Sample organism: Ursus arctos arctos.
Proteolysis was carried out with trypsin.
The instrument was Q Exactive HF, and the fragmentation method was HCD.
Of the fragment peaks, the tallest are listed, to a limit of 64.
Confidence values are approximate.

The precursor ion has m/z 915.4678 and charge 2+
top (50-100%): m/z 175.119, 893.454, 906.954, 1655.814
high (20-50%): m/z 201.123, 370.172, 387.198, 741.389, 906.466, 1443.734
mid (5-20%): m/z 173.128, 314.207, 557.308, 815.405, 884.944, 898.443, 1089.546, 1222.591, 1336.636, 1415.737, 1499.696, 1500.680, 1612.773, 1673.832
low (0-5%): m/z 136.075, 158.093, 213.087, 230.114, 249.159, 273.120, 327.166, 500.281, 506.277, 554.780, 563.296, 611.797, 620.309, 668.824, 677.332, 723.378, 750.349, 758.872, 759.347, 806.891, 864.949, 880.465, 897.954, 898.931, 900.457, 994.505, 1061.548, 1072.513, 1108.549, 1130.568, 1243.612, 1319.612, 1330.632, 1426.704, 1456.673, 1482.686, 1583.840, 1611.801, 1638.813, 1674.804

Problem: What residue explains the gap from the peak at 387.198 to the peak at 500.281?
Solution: The two peaks differ by 113.083; this matches leucine or isoleucine (L/I), residue mass 113.084.

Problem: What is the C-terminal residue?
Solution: R, arginine.

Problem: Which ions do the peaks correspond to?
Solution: 175.119 (y1 +R), 387.198 (y3 +PD), 500.281 (y4 +I), 557.308 (y5 +G), 741.389 (y7 +PS), 506.277 (y9²⁺ +NR), 563.296 (y10²⁺ +N), 620.309 (y11²⁺ +N), 677.332 (y12²⁺ +N), 758.872 (y13²⁺ +Y), 815.405 (y14²⁺ +I), 864.949 (y15²⁺ +V), 201.123 (b2 +TV), 314.207 (b3 +I), 1089.546 (b9), 1330.632 (b12 +PSG), 1443.734 (b13 +I), 1655.814 (b15 +PD), 158.093 (y1-NH3), 273.120 (y2-NH3), 370.172 (y3-NH3), 723.378 (y7-H2O), 880.465 (y8-NH3), 994.505 (y9-NH3), 1108.549 (y10-NH3), 554.780 (y10-NH3²⁺), 1222.591 (y11-NH3), 611.797 (y11-NH3²⁺), 1336.636 (y12-NH3), 668.824 (y12-NH3²⁺), 1499.696 (y13-NH3), 750.349 (y13-NH3²⁺), 1611.801 (y14-H2O), 1612.773 (y14-NH3), 806.891 (y14-NH3²⁺), 1072.513 (b9-NH3), 1426.704 (b13-NH3), 1638.813 (b15-NH3), 173.128 (a2), 1061.548 (a9), 1415.737 (a13), 906.466 (precursor-H2O²⁺), 906.954 (precursor-NH3²⁺), 213.087 (internal-PD), 136.075 (imm Y)

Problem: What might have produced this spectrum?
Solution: TVIYNNNNRPSGIPDR, high, 99%

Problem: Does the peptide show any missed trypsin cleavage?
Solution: Missed cleavages: none.

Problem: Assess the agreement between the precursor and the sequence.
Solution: From the calculated m/z, 915.4663, an error of +1.7 ppm follows.